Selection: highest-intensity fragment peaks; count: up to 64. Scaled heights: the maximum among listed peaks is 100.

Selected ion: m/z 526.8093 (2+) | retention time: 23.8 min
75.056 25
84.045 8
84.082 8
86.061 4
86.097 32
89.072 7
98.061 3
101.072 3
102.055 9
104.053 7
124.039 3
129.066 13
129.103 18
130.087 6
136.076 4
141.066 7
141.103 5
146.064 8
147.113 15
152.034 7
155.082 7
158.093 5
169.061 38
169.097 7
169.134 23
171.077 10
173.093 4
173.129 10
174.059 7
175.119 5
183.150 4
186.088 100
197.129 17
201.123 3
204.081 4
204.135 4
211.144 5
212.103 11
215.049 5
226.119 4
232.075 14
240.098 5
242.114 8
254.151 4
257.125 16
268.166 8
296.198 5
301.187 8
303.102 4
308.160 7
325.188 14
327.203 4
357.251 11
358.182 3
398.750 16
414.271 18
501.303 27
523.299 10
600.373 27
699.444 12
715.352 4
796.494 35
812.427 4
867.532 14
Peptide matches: {"GQAPVVSGPLK": 0.99}
Modifications: none | Formula: C47H81N13O14 | Calculated mass: 1051.6026 Da | Error: +1.4 ppm | Share of listed intensity explained: 68% | Bond coverage: 8 of 10 | Protein: Microtubule associated protein 6 (MAP6, A0ABI7ZTN6) | Position in protein: 497-507 | Protein's organism: Felis catus | Residues the ladder does not order: G1-Q2, P9-L10
Ions assigned: 147.11: y1 | 357.25: y3 | 414.27: y4 | 501.30: y5 | 600.37: y6 | 699.44: y7 | 796.49: y8 | 398.75: y8++ | 867.53: y9 | 186.09: b2 | 257.13: b3 | 129.10: y1-H2O | 130.09: y1-NH3 | 169.06: b2-NH3 | 240.10: b3-NH3 | 158.09: a2 | 141.10: AP-CO internal | 155.08: GP internal | 169.10: AP internal | 169.13: PV-CO internal | 183.15: PL-CO internal | 197.13: PV internal | 211.14: PL internal | 242.11: SGP internal | 268.17: APV internal | 296.20: PVV internal | 84.05: imm. Q-NH3 | 84.08: imm. K-NH3 | 86.10: imm. L/I | 101.07: imm. Q

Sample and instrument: The sample was obtained from Felis catus. Protease for the digest: trypsin. The measurements used Q Exactive HF as the mass spectrometer and HCD for fragmentation.